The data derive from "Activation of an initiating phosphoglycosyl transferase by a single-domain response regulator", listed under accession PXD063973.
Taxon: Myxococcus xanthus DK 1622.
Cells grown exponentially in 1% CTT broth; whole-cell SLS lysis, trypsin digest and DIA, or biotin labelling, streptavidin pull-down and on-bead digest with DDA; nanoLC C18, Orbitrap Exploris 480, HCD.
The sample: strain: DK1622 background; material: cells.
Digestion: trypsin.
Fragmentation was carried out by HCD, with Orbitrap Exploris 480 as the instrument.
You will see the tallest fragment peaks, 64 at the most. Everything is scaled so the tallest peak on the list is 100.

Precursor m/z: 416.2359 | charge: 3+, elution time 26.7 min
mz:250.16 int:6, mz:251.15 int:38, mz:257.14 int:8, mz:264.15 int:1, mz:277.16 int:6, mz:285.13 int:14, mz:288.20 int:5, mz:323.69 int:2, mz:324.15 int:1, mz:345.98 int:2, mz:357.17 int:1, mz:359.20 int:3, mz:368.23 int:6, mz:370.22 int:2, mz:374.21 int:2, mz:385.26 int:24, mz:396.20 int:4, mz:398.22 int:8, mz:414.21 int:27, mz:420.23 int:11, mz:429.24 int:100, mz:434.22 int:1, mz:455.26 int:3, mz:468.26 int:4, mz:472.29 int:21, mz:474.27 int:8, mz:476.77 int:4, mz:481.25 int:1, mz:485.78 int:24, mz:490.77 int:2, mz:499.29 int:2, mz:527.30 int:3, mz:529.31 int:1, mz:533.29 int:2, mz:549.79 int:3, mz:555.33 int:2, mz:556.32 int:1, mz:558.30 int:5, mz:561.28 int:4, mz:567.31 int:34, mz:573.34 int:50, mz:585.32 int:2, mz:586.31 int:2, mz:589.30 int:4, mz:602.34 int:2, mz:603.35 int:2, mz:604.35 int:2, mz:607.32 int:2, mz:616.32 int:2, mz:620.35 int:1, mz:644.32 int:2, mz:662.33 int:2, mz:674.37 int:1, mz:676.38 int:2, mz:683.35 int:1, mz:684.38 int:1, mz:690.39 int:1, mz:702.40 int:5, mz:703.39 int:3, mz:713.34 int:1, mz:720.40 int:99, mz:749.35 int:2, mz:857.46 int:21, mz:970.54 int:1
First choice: LYLHFTSPIR (prob. 0.99)
Molecular formula: C60H91N15O14; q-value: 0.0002; Species: Myxococcus xanthus; Neutral mass: 1245.686 Da; Cleavage: one end was not made by the enzyme; Order taken from the database: I9-R10
Annotated peaks: [(251.15, "internal-LH"), (257.14, "internal-HF-CO"), (264.15, "b(4)++"), (277.16, "b(2)"), (285.13, "internal-HF"), (288.20, "y(2)"), (368.23, "y(3)-NH3"), (385.26, "y(3)"), (398.22, "internal-LHF"), (414.21, "internal-YLH"), (420.23, "y(7)-H2O++"), (429.24, "y(7)++"), (455.26, "y(4)-NH3"), (472.29, "y(4)"), (476.77, "y(8)-H2O++"), (485.78, "y(8)++"), (527.30, "b(4)"), (555.33, "y(5)-H2O"), (558.30, "y(9)-H2O++"), (561.28, "internal-YLHF"), (567.31, "y(9)++"), (573.34, "y(5)"), (674.37, "b(5)"), (702.40, "y(6)-H2O"), (720.40, "y(6)"), (857.46, "y(7)"), (970.54, "y(8)")]